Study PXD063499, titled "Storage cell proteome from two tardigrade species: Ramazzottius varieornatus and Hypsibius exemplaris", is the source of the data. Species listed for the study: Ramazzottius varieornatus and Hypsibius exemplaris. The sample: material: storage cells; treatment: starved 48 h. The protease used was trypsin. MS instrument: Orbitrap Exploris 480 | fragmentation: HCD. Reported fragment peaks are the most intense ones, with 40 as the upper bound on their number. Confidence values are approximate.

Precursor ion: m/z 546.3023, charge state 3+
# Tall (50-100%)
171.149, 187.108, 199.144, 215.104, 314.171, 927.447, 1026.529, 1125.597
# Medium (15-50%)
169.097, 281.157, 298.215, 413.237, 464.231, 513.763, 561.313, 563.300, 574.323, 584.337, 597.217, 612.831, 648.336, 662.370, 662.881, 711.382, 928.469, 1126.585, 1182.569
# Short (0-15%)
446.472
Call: VDVVVVVSEHQDLAK [99%]
Monoisotopic mass: 1635.8832 Da
Mass error: +1.2 ppm
Cleavages seen: 8 of 14
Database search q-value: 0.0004
Taxon: Hypsibius exemplaris
Order not shown by the fragments: V1-D2, S8-E9, Q11-K15
Fragment annotation: 574.32: y5+; 711.38: y6+; 927.45: y8+; 464.23: y8++; 1026.53: y9+; 513.76: y9++; 1125.60: y10+; 563.30: y10++; 612.83: y11++; 662.37: y12++; 215.10: b2+; 314.17: b3+; 413.24: b4+; 187.11: a2+; 171.15: int VV-CO; 199.14: int VV; 298.22: int VVV